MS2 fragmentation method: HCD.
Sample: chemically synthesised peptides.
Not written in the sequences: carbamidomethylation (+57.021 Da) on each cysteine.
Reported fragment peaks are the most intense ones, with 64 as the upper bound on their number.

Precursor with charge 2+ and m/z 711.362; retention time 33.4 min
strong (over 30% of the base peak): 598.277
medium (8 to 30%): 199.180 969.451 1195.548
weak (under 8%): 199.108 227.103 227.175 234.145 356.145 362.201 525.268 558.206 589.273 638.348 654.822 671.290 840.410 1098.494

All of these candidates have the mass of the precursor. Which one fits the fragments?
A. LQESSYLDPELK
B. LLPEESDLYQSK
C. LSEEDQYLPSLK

The answer is B.

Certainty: almost certain, 99%
Fragment assignments: 199.108 (internal-PE-CO); 199.180 (a2); 227.103 (internal-PE); 227.175 (b2); 234.145 (y2); 356.145 (internal-PEE); 362.201 (y3); 525.268 (y4); 558.206 (internal-PEESD); 589.273 (y10-H2O²⁺); 598.277 (y10²⁺); 638.348 (y5); 654.822 (y11²⁺); 671.290 (internal-PEESDL); 840.410 (y7); 969.451 (y8); 1098.494 (y9); 1195.548 (y10)